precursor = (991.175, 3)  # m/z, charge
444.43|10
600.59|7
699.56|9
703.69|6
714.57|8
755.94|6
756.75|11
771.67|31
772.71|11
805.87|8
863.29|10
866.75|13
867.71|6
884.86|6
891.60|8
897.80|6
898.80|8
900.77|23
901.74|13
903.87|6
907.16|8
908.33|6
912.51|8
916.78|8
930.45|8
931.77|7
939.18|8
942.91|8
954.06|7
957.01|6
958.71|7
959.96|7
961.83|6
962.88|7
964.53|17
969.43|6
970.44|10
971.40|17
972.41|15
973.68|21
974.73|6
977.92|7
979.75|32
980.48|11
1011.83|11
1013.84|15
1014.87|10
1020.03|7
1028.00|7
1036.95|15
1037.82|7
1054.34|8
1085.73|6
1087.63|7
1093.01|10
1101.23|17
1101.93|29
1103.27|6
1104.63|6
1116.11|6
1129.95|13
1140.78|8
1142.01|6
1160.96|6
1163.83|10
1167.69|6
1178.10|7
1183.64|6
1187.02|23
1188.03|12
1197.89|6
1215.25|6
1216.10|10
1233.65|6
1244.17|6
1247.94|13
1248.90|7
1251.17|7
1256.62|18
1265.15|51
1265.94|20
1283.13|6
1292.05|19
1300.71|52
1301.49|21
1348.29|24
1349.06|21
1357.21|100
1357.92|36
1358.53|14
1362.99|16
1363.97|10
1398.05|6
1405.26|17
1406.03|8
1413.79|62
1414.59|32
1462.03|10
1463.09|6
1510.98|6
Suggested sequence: QILSHAFDVEEQIVDSM(+15.99)LEGNGVAIIK
Probability: 99%
PTMs: oxidation on M17
Formula: C130H211N33O44S
Calculated mass: 2970.5008 Da
Bonds covered: 15 of 26
Protein match: Cupin type-1 domain-containing protein (SELMODRAFT_159799, D8SZZ4)
Measured neutral mass: 2970.503 Da
Residues whose order the peaks leave open: Q1-D8, E11-Q12, A24-K27
Peaks accounted for: 444.43 y4, 600.59 y6, 699.56 b12++, 714.57 y7, 771.67 y8, 772.71 y8 13C, 863.29 b15++, 900.77 y9, 901.74 y9 13C, 912.51 b8, 916.78 y17++, 971.40 b17-H2O++, 1011.83 b9, 1013.84 y10, 1014.87 y10 13C, 1036.95 b18++, 1101.23 b19++, 1129.95 b20++, 1140.78 b10, 1160.96 y11, 1187.02 b21++, 1215.25 b22++, 1247.94 y12, 1248.90 y12 13C, 1362.99 y13, 1363.97 y13 13C, 1398.05 b12, 1462.03 y14, 1463.09 y14 13C, 1510.98 b13

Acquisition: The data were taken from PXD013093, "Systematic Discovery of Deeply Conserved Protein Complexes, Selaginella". The sample is from Selaginella moellendorffii. The proteins had been digested by trypsin. Analysis was carried out on Orbitrap Fusion Lumos. Expect fragment mass errors of up to 0.5 m/z.